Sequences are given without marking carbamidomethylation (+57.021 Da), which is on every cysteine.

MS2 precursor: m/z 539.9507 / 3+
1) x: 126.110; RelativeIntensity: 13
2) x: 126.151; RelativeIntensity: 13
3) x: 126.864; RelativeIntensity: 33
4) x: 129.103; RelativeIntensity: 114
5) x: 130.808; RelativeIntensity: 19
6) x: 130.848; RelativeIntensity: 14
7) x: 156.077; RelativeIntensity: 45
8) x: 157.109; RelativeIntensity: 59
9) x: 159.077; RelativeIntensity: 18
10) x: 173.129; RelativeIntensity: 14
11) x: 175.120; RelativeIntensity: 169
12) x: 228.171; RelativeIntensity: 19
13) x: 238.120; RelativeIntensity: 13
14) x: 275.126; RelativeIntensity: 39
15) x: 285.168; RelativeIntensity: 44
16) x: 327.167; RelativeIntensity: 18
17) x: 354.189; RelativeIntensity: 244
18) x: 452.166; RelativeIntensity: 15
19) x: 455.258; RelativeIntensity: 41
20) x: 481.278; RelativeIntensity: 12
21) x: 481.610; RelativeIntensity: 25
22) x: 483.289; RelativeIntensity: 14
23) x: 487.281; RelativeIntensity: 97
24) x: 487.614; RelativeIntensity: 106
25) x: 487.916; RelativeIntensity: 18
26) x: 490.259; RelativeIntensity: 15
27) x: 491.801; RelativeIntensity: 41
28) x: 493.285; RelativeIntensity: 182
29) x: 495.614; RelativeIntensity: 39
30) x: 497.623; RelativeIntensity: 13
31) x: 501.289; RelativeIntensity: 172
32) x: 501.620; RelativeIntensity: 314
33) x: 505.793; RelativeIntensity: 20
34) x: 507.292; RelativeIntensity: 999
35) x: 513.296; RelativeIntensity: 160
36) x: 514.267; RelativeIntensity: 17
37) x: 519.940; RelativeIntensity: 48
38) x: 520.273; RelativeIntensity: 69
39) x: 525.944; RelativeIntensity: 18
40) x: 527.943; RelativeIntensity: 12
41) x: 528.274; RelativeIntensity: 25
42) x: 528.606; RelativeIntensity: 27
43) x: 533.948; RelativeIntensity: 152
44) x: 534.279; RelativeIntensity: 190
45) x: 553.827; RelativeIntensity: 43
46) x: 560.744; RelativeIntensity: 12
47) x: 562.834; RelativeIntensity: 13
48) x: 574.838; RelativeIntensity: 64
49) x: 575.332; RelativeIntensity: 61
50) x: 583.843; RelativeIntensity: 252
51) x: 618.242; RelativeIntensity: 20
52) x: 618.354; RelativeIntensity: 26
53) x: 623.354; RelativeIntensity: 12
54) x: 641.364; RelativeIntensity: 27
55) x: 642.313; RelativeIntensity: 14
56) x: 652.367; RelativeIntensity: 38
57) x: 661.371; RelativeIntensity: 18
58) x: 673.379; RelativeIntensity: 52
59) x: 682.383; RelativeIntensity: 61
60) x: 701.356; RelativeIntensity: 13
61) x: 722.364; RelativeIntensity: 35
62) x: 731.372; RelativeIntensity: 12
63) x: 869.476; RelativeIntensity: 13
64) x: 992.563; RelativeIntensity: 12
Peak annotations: 175.120 -> y1 +R; 491.801 -> y8^2+; 583.843 -> y10^2+ +PS; 731.372 -> y12^2+ +QS[+79.9663]; 487.916 -> y12^3+; 285.168 -> b2 +RQ; 452.166 -> b3 +S[+79.9663]; 722.364 -> b12^2+; 157.109 -> y1-18; 483.289 -> y8-17^2+; 574.838 -> y10-18^2+; 575.332 -> y10-17^2+; 618.354 -> y11-98^2+; 682.383 -> y12-98^2+; 354.189 -> b3-98; 618.242 -> b5-18; 490.259 -> b9-98^2+; 673.379 -> b12-98^2+; 507.292 -> prec-98^3+; 533.948 -> prec-18^3+; 534.279 -> prec-17^3+
Suggested sequence: RQS[+79.9663]PSPSTRPIRR
Est. probability: 99%
Mods: phosphorylation on S3
Molecular formula: C63H113N26O22P
Calculated mass: 1616.8260 Da
Species: Homo sapiens
Precursor neutral mass: 1616.830 Da

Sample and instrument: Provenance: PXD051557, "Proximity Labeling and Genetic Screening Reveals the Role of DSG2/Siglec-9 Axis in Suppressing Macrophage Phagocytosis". The sample was obtained from Homo sapiens. Experimental condition: strain: A375 melanoma cell line; material: cells; extract: streptavidin enrichment of biotinylated proteins. Protein cleavage by trypsin. For these measurements the instrument was Q Exactive and fragmentation was done by HCD.